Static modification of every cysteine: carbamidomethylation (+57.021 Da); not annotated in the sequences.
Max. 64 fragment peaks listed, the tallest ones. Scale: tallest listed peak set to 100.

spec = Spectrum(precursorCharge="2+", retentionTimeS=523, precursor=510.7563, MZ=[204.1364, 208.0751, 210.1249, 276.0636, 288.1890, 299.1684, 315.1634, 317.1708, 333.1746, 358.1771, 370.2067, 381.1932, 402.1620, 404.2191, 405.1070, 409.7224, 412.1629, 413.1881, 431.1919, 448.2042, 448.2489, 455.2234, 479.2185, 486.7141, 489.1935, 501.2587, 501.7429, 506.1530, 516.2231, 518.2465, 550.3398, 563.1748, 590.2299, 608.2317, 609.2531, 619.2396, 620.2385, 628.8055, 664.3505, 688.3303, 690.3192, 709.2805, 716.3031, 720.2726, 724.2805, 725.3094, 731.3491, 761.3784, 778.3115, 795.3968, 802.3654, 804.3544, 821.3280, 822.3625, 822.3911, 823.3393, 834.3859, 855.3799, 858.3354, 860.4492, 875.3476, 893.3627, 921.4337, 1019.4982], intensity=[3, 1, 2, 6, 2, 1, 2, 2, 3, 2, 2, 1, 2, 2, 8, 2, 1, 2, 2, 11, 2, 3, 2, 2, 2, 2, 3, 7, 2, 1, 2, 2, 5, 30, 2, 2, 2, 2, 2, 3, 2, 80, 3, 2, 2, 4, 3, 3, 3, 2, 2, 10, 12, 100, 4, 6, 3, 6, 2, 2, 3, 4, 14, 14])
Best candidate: VVITCDEGK
Reliability: secure, 99%
Other candidates: none
Calculated monoisotopic mass: 1019.4957 Da; Error: +2.3 ppm; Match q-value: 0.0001; Protein match: Acetyl-coenzyme A synthetase 2 (ACS2, P52910); Position in protein: 197-205; Organism: Saccharomyces cerevisiae; Residues whose order the peaks leave open: G8-K9
Peak identities: 204.1364 is y2 | 333.1746 is y3 | 448.2042 is y4 | 608.2317 is y5 | 709.2805 is y6 | 822.3625 is y7 | 921.4337 is y8 | 688.3303 is b6 | 315.1634 is y3-H2O | 804.3544 is y7-H2O | 501.7429 is parent-H2O 2+ | 276.0636 is internal CD | 405.1070 is internal CDE | 506.1530 is internal TCDE

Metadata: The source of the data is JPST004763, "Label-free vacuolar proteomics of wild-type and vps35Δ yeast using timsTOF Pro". The sample material stems from Saccharomyces cerevisiae. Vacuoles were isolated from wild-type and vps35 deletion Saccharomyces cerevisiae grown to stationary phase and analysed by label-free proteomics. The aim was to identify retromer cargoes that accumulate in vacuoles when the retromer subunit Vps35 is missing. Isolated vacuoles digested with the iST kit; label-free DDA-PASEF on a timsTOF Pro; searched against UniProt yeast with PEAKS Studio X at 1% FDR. Sample conditions: strain: BY4741; material: isolated vacuoles; genotype: vps35 deletion; time: stationary phase. Protein digestion was performed with trypsin. Run on timsTOF Pro.